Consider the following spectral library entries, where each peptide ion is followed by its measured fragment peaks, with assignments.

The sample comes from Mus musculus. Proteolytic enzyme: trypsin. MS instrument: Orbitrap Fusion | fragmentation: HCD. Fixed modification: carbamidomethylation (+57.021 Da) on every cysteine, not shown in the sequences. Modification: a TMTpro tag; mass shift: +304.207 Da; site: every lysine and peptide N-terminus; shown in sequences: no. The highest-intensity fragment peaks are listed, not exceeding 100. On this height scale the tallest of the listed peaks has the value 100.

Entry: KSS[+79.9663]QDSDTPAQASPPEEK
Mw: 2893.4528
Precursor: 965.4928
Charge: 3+
MZ: [903.512, 452.259, 806.460, 990.543, 669.862, 451.321, 1061.574, 720.386, 718.850, 868.457, 403.733, 711.382, 769.370, 903.976, 760.367, 568.833, 804.435, 580.363, 617.822, 938.487, 767.719, 305.215, 297.156, 902.508, 853.425, 1357.727, 947.499, 230.171, 250.690, 709.407, 737.518, 859.456, 917.449, 660.857, 1338.712, 1325.221, 487.077, 122.840, 761.098, 987.479, 933.178, 1439.761, 511.319, 491.385, 795.425, 191.932, 1519.735, 698.384, 157.097, 369.263, 491.340, 1458.764, 895.473, 1353.103, 233.180, 388.289, 748.395, 447.289, 1234.622, 929.980, 927.162, 933.499, 185.093, 1320.705, 761.018, 368.193, 768.917, 1171.628, 190.266, 487.037, 1189.640, 151.657, 854.959, 455.226, 747.383, 729.394, 812.942, 1321.685, 861.931, 1260.677, 885.505, 894.980, 805.453, 250.718, 412.777, 190.256, 1303.679, 1340.721, 854.465, 661.349, 1203.614, 803.938, 228.921, 451.759, 453.198, 471.210, 248.518, 718.351, 852.922, 702.379]
RelativeIntensity: [100, 67, 35, 27, 24, 19, 16, 13, 13, 13, 11, 11, 10, 10, 10, 9, 9, 9, 8, 8, 8, 7, 7, 7, 7, 7, 7, 7, 7, 7, 7, 6, 6, 6, 6, 5, 5, 5, 5, 5, 4, 4, 4, 4, 4, 4, 4, 4, 4, 4, 4, 4, 4, 4, 4, 4, 4, 4, 4, 4, 4, 4, 4, 4, 4, 4, 4, 3, 3, 3, 3, 3, 3, 3, 3, 3, 3, 3, 3, 3, 3, 3, 3, 3, 3, 3, 3, 3, 3, 3, 3, 3, 3, 3, 3, 3, 3, 3, 2, 2]
annotation: ["y5", "y5²⁺", "y4", "y6", "b7-H3PO4²⁺", "y1", "y7", "b8-H3PO4²⁺", "b7²⁺", "b11-H3PO4²⁺", "y4²⁺", null, "b8²⁺", "b12-H3PO4²⁺", "b8-H2O²⁺", "b5-H3PO4²⁺", "b10-H3PO4²⁺", "y2", "b5²⁺", null, null, "whole tag", "int(PAQ)", null, "b10²⁺", "y10", "b13-H3PO4²⁺", null, null, "y3", "b1", null, "b11²⁺", null, "b7-H3PO4", null, null, null, null, "b13-H2O²⁺", null, "b8-H3PO4", "b4-H3PO4²⁺", null, null, null, "b8-H2O", null, "int(SP-CO)", "b1²⁺", null, null, null, null, null, null, null, "b3-H3PO4²⁺", null, null, null, null, "int(SP)", null, null, "int(PAQA)", "b9-H3PO4²⁺", "y8-H2O", null, null, "y8", null, null, "int(PAQAS)", null, null, null, null, null, "y9", "y5-H2O", null, null, null, "b2²⁺", null, null, null, null, null, null, null, null, null, "int(PPEE)", null, null, null, null, null]
Match probability: 85%
Other possibilities: KS[+79.9663]SQDSDTPAQASPPEEK - 10%

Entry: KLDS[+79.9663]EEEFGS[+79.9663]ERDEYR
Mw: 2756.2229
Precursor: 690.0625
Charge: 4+
MZ: [641.326, 641.075, 802.726, 665.820, 665.569, 338.183, 645.829, 646.079, 801.053, 645.576, 570.756, 640.899, 175.119, 767.777, 800.719, 467.225, 636.824, 483.319, 808.731, 230.170, 640.826, 711.895, 582.351, 798.833, 191.947, 434.203, 796.049, 120.081, 451.320, 641.393, 811.387, 761.306, 635.280, 742.039, 646.874, 711.391, 491.397, 233.180, 250.699, 795.049, 1111.995, 487.236, 388.288, 1325.194, 1124.513, 517.830, 847.832, 122.843, 796.715, 661.314, 807.058, 1123.488, 839.321, 491.351, 425.806, 778.378, 699.796, 110.071, 764.823, 369.681, 755.326, 812.725, 151.663, 1117.510, 834.045, 1159.580, 1135.501, 411.806, 191.970, 190.329, 641.638, 369.261, 829.372, 487.327, 1141.018, 661.566, 792.733, 425.196, 228.914, 1136.018, 250.737, 811.051, 761.488, 477.067, 748.381, 1353.380, 248.594, 804.374, 731.682, 816.721, 764.323, 582.253, 1120.003, 1117.022, 665.319, 497.225, 122.848, 976.413, 636.576, 1835.706]
RelativeIntensity: [100, 74, 42, 38, 37, 36, 36, 33, 26, 26, 15, 15, 15, 14, 12, 11, 11, 11, 10, 10, 9, 9, 9, 9, 8, 8, 8, 8, 8, 8, 8, 8, 8, 8, 8, 7, 7, 7, 7, 7, 6, 6, 6, 6, 6, 6, 6, 6, 6, 6, 6, 5, 5, 5, 5, 5, 5, 5, 5, 5, 5, 5, 5, 5, 5, 4, 4, 4, 4, 4, 4, 4, 4, 4, 4, 4, 4, 4, 4, 4, 4, 4, 4, 4, 4, 3, 3, 3, 3, 3, 3, 3, 3, 3, 3, 3, 3, 3, 3, 3]
annotation: [null, null, null, "precursor-H3PO4⁴⁺+i", "precursor-H3PO4⁴⁺", "y2", null, null, null, null, "y9-H3PO4²⁺", null, "y1", null, null, "y3", null, "b3²⁺", null, null, null, "b7-H3PO4²⁺+i", "b5-H3PO4²⁺", null, null, "y6²⁺", null, "imm F", null, null, null, null, "y10-H3PO4²⁺", null, "b6-H3PO4²⁺", "b7-H3PO4²⁺", null, null, null, null, null, null, null, null, null, "b4-H3PO4²⁺", null, null, null, null, null, null, null, null, "b2²⁺", null, "y11-H3PO4²⁺", null, "y12-H3PO4²⁺+i", "y5²⁺", null, null, null, null, null, null, null, null, null, null, null, "b1²⁺", null, null, null, null, null, "y6-H2O²⁺", null, null, null, null, null, null, null, null, null, null, null, null, "y12-H3PO4²⁺", "y4", null, null, null, "y8-H3PO4²⁺", null, null, null, null]
Match probability: 99%